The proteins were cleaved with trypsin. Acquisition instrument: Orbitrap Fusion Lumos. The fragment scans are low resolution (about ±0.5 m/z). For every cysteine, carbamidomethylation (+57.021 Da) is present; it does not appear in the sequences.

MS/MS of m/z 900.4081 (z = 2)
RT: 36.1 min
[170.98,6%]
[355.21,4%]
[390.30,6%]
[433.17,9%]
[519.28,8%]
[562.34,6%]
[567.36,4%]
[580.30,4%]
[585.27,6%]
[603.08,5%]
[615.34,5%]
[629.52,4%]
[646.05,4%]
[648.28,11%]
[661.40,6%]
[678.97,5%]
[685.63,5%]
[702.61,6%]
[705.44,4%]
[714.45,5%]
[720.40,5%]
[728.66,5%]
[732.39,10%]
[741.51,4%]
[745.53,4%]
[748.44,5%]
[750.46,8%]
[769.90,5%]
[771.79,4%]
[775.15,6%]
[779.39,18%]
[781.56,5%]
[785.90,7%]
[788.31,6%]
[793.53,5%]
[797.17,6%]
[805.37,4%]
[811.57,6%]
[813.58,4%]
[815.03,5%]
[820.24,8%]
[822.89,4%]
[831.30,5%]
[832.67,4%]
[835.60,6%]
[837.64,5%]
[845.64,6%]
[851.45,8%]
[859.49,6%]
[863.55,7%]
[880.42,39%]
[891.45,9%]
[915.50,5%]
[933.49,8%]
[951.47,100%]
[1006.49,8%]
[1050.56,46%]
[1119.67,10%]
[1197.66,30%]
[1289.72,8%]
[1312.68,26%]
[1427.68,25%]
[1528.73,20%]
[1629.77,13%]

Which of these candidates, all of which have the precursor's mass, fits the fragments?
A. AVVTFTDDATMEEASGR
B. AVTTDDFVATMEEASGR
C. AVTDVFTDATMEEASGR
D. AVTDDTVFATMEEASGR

B = AVTTDDFVATMEEASGR. Ion matches (b and y): 9 for A, 17 for B, 10 for C and 13 for D.

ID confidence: very strong
Interpreted peaks:
m/z 355.21: b4-H2O
m/z 390.30: y4
m/z 519.28: y5
m/z 585.27: b6-H2O
m/z 648.28: y6
m/z 714.45: y13++
m/z 732.39: b7-H2O
m/z 750.46: b7
m/z 779.39: y7
m/z 880.42: y8
m/z 891.45: precursor-H2O++
m/z 933.49: y9-H2O
m/z 951.47: y9
m/z 1050.56: y10
m/z 1197.66: y11
m/z 1312.68: y12
m/z 1427.68: y13
m/z 1528.73: y14
m/z 1629.77: y15